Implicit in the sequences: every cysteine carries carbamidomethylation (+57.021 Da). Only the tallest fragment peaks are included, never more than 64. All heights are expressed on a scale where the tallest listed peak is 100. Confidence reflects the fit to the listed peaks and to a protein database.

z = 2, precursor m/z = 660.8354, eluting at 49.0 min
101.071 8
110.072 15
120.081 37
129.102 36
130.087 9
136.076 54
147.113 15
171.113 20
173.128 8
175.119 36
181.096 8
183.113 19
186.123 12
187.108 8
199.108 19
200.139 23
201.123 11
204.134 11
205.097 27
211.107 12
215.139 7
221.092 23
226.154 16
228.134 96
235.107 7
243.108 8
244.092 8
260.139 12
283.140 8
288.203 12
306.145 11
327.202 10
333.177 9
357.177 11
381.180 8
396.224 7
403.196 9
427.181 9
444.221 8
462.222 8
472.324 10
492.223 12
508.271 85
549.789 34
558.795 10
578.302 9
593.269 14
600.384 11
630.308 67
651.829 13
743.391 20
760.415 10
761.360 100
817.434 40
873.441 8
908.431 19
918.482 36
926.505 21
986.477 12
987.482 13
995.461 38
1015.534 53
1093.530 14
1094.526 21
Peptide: FGTPTGCQALIR
Certainty: fairly high
Modified residues: only the fixed ones
Calculated monoisotopic mass: 1319.6656 Da
Share of listed intensity explained: 36%
Bond coverage: 9 of 11
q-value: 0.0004
Organism: Nasonia vitripennis
Measured neutral mass: 1319.656 Da
Order not fixed by the main ion series: F1-G2, A9-L10
Assigned peaks: 175.119 = y1, 288.203 = y2, 472.324 = y4, 600.384 = y5, 760.415 = y6, 817.434 = y7, 918.482 = y8, 1015.534 = y9, 508.271 = y9²⁺, 558.795 = y10²⁺, 205.097 = b2, 306.145 = b3, 403.196 = b4, 743.391 = y6-NH3, 549.789 = y10-H2O²⁺, 578.302 = y11-H2O²⁺, 651.829 = prec-H2O²⁺, 357.177 = int. GTPT, 101.071 = immonium Q, 120.081 = immonium F
Likely co-fragmented peptide: YGLNELPAEEGK (2+), giving 147.113 = y1, 204.134 = y2, 221.092 = b2, 333.177 = y3, 462.222 = y4, 630.308 = y6, 986.477 = y9, 987.482 = b9

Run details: This one is from Nasonia vitripennis. For digestion, trypsin was used. MS/MS acquired on Q Exactive HF.